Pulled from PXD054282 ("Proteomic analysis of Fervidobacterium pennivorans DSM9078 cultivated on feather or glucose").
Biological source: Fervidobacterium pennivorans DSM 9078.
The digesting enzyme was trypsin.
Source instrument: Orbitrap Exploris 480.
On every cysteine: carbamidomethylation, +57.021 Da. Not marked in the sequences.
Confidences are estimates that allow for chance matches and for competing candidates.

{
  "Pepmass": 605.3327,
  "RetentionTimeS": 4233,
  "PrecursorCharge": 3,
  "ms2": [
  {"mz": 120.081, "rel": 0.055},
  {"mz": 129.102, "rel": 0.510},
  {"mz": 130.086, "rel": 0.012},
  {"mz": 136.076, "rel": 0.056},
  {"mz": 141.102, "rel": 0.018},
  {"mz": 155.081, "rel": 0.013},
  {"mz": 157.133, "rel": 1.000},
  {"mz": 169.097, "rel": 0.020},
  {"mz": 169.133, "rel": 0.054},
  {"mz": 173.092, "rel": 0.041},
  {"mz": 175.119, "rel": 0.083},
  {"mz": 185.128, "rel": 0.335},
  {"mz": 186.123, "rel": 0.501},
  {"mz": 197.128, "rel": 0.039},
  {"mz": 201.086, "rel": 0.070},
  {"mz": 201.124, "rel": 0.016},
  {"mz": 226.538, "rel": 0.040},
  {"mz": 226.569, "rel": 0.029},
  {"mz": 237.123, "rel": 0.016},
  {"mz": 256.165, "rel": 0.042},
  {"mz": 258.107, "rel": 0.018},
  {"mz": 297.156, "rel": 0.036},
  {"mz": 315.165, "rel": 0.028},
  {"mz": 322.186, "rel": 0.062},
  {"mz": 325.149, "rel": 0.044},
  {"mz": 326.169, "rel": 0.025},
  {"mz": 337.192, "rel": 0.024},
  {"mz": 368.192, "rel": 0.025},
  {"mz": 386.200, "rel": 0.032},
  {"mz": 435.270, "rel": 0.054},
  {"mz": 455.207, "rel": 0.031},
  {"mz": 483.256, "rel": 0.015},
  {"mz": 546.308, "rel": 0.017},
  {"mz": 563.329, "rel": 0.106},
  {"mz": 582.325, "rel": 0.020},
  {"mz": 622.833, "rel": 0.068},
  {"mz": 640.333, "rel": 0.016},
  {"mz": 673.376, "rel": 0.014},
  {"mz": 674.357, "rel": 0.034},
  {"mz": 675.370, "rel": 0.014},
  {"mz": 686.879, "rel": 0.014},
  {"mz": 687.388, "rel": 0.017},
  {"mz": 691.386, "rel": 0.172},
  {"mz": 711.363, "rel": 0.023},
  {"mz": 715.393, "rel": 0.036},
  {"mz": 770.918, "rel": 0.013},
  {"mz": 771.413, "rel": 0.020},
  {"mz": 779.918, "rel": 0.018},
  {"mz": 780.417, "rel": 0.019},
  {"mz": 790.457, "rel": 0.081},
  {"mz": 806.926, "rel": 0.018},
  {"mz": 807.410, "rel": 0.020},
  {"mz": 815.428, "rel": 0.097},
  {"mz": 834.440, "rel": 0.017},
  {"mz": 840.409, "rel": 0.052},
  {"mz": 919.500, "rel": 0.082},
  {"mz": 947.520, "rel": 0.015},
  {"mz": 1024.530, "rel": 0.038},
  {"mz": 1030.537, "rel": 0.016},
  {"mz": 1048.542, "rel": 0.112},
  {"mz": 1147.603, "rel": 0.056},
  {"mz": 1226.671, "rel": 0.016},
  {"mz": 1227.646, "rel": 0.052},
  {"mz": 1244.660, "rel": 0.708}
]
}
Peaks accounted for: 157.13 is a2 | 1244.66 is y10 | 186.12 is int GK | 185.13 is b2 | 691.39 is y5 | 1048.54 is y8 | 563.33 is y4 | 815.43 is y14(2+) | 175.12 is y1 | 919.50 is y7 | 790.46 is y6 | 201.09 is int AE | 622.83 is y10(2+) | 322.19 is y2 | 1147.60 is y9 | 120.08 is immonium F | 169.13 is int PV-28 | 435.27 is y3 | 1227.65 is y10-17 | 256.17 is b3 | 173.09 is int AE-28 | 197.13 is int PV | 1024.53 is b10 | 297.16 is int EGK-18 | 715.39 is y12(2+) | 674.36 is y5-17 | 386.20 is int AEGK | 315.17 is int EGK | 326.17 is int PVE | 780.42 is y13(2+)+i | 258.11 is int AEG | 806.93 is y14-17(2+) | 779.92 is y13(2+) | 546.31 is y4-17 | 1030.54 is y8-18 | 686.88 is y11(2+)
Assignment: AIAEGKPVEEVQQLFR (confidence 50%); alternatively ALAEGKPVEEVQQLFR (confidence 50%)
I/L variants: identical fragment masses.
Measured neutral mass: 1812.976 Da